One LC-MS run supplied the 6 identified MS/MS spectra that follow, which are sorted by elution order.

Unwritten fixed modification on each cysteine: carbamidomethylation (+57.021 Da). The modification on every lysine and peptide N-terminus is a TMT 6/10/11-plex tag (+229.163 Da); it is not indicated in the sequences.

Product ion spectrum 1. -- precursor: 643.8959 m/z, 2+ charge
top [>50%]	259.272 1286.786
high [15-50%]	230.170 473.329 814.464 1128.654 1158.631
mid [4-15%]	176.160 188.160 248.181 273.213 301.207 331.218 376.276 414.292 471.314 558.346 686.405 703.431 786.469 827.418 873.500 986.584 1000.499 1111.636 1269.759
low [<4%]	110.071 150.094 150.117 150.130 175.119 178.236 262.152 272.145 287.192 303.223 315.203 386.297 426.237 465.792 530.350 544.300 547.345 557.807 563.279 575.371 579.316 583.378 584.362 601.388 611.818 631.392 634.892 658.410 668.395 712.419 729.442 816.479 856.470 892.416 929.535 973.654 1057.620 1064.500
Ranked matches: {"ALGSQQPK": "99%"}
Interpreted peaks: {"230.170": "tag ion", "273.213": "a1", "301.207": "b1", "376.276": "y1", "386.297": "a2", "414.292": "b2", "471.314": "b3", "473.329": "y2", "530.350": "a4", "558.346": "b4", "583.378": "y3-H2O", "584.362": "y3-NH3", "601.388": "y3", "634.892": "p-H2O^2+", "658.410": "a5", "668.395": "b5-H2O", "686.405": "b5", "712.419": "y4-NH3", "729.442": "y4", "786.469": "a6", "814.464": "b6", "816.479": "y5", "856.470": "y6-NH3", "873.500": "y6", "986.584": "y7", "1286.786": "p"}

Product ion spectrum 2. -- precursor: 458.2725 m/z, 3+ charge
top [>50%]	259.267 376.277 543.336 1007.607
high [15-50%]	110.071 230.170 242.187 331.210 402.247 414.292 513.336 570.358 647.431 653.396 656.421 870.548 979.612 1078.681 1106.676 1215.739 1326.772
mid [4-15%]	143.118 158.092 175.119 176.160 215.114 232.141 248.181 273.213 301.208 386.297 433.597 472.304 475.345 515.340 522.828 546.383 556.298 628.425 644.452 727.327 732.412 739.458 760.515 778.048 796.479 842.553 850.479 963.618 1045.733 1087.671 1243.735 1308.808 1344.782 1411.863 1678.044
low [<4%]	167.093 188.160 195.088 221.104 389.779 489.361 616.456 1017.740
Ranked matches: {"ALEIM[Oxidation]GHK": "99%"}
Interpreted peaks: {"110.071": "Imm-H", "230.170": "tag ion", "273.213": "a1", "301.208": "b1", "376.277": "y1", "386.297": "a2", "414.292": "b2", "513.336": "y2", "515.340": "a3", "543.336": "b3", "570.358": "y3", "628.425": "a4", "653.396": "y4-CH4SO", "656.421": "b4", "739.458": "b5-CH4SO", "796.479": "b6-CH4SO"}

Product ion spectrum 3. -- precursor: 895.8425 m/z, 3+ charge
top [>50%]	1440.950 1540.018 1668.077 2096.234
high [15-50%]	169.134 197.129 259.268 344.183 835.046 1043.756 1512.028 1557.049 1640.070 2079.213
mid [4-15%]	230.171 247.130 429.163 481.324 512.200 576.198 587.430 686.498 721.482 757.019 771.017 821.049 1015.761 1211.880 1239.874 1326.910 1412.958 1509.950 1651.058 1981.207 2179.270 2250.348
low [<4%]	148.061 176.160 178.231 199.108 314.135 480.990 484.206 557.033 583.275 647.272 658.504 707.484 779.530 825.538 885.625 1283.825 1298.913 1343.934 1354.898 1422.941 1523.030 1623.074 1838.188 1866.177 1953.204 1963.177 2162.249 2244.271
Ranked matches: {"KVKPVSNVQPTDDM[Oxidation]VPVE": "99%"}
Interpreted peaks: {"148.061": "y1", "169.134": "PV-CO internal", "197.129": "PV internal", "199.108": "PT internal", "230.171": "tag ion", "247.130": "y2", "314.135": "PTD internal", "344.183": "y3", "429.163": "PTDD internal", "576.198": "PTDDM[Oxidation] internal", "587.430": "b1", "658.504": "a2", "686.498": "b2", "825.538": "b9-H2O^2+", "1015.761": "a3", "1043.756": "b3", "1211.880": "a5", "1239.874": "b5", "1298.913": "a6", "1326.910": "b6", "1412.958": "a7", "1422.941": "b7-H2O", "1440.950": "b7", "1512.028": "a8", "1540.018": "b8", "1651.058": "b9-NH3", "1668.077": "b9", "1838.188": "a11", "1866.177": "b11", "1953.204": "a12", "1981.207": "b12", "2079.213": "b13-NH3", "2096.234": "b13", "2179.270": "b14-CH4SO"}

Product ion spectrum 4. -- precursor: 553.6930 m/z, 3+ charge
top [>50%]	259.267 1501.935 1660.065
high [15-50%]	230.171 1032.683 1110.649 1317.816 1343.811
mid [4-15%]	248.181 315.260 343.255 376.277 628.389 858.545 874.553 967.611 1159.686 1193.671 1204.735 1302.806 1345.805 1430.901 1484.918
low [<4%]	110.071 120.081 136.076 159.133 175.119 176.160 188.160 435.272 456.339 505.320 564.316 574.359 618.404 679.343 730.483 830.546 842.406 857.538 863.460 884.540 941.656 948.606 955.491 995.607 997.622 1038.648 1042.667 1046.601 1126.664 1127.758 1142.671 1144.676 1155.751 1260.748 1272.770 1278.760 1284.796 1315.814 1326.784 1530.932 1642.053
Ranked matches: {"ILGNGKLEK": "90%"}
Interpreted peaks: {"230.171": "tag ion", "315.260": "a1", "343.255": "b1", "376.277": "y1", "456.339": "b2", "505.320": "y2", "618.404": "y3", "1032.683": "y5"}

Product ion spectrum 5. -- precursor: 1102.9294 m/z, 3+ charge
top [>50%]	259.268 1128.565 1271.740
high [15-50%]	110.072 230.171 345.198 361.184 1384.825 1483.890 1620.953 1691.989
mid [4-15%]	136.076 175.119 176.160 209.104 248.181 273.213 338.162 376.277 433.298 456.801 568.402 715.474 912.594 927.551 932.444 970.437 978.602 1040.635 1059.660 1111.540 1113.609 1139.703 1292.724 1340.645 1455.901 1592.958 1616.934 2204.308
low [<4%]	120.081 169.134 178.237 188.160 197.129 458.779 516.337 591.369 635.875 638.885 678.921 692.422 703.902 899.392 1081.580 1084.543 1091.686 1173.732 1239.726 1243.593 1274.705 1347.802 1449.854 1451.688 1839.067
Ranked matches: {"DPLKFPDLVHAFQPDPVTNIQDGER": "90%"}
Interpreted peaks: {"110.072": "Imm-H", "120.081": "Imm-F", "169.134": "PV-CO internal", "175.119": "y1", "197.129": "PV internal", "209.104": "HA internal", "230.171": "tag ion", "345.198": "b1", "361.184": "y3", "456.801": "b4^2+", "568.402": "PLK internal", "715.474": "PLKF internal", "912.594": "b4", "927.551": "PLKFPD internal", "932.444": "y8", "1059.660": "b5", "1081.580": "b15-NH3^2+", "1111.540": "y10-NH3", "1128.565": "y10", "1243.593": "y11", "1271.740": "b7", "1340.645": "y12", "1384.825": "b8", "1451.688": "y13-NH3", "1455.901": "a9", "1483.890": "b9", "1592.958": "a10", "1620.953": "b10", "1691.989": "b11", "1839.067": "b12"}

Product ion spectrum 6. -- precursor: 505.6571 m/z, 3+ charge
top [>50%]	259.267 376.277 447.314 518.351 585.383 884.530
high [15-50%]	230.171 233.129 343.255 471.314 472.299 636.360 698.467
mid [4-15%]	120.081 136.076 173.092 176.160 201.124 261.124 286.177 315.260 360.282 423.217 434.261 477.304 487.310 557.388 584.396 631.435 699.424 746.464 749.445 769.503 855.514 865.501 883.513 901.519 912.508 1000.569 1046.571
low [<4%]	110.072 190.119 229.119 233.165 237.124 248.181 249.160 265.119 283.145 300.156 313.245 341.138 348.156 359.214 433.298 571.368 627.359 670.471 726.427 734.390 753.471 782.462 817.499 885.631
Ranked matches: {"LELIADIAAK": "99%"}
Interpreted peaks: {"201.124": "DI-CO internal", "229.119": "DI internal", "230.171": "tag ion", "300.156": "IAD internal", "315.260": "a1", "343.255": "b1", "376.277": "y1", "447.314": "y2", "472.299": "b2", "518.351": "y3", "557.388": "a3", "585.383": "b3", "631.435": "y4", "670.471": "a4", "698.467": "b4", "746.464": "y5", "769.503": "b5", "817.499": "y6", "884.530": "b6"}

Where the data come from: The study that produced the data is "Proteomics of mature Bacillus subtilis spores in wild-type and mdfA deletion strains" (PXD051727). Sample origin: Bacillus subtilis PY79. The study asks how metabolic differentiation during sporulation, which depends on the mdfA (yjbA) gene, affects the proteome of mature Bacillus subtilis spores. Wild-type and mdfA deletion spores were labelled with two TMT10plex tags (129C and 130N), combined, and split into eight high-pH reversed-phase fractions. Conditions of this sample: strain: PY79; material: mature spores; extract: high pH reversed-phase peptide fraction; fraction: 5. Digestion enzyme: trypsin. Note that the instrument was Orbitrap Fusion.